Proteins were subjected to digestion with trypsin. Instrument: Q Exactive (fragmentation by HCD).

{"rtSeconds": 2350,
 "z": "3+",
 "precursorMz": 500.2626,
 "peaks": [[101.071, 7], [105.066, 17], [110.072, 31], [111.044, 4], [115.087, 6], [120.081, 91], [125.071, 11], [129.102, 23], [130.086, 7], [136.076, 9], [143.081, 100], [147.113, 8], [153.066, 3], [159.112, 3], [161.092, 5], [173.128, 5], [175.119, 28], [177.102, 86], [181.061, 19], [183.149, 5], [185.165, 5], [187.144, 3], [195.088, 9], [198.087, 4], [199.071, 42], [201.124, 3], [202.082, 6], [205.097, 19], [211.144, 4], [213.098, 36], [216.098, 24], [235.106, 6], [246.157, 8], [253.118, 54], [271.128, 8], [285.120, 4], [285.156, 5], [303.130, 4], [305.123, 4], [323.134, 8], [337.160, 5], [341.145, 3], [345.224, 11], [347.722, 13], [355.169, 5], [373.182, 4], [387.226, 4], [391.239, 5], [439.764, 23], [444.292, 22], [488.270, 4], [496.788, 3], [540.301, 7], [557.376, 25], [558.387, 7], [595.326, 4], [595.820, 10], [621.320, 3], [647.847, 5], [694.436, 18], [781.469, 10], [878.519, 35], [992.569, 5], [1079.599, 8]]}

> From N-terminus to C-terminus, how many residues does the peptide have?
Peptide length = 14 residues.

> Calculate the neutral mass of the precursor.
The expression (m/z − 1.00728) × 3 evaluates to 1497.766 Da.

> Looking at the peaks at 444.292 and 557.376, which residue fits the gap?
The match is leucine or isoleucine (L/I): gap 113.084, residue mass 113.084.

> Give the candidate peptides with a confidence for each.
GFSQSNPSHLVVAR 99%

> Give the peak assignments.
175.119 y(1), 246.157 y(2), 345.224 y(3), 444.292 y(4), 557.376 y(5), 694.436 y(6), 347.722 y(6)(2+), 781.469 y(7), 391.239 y(7)(2+), 878.519 y(8), 439.764 y(8)(2+), 992.569 y(9), 496.788 y(9)(2+), 1079.599 y(10), 540.301 y(10)(2+), 647.847 y(12)(2+), 205.097 b(2), 488.270 y(9)-NH3(2+), 595.326 y(11)-H2O(2+), 595.820 y(11)-NH3(2+), 177.102 a(2), 198.087 internal SQ-H2O, 202.082 internal SN, 216.098 internal SQ, 235.106 internal FS, 285.120 internal SQS-H2O, 303.130 internal SQS, 101.071 immonium Q, 110.072 immonium H, 120.081 immonium F

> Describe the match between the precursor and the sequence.
The calculated value is m/z 500.2636, and the resulting error is -1.9 ppm.

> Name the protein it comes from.
MIP05919p (Dmel\CG4884, Q9VAX9), residues 134 to 147.

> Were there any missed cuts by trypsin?
Missed sites: 0.

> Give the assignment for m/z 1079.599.
The ion y(10) gives the peak at m/z 1079.599; it corresponds to the last 10 residues (SNPSHLVVAR), charge 1+.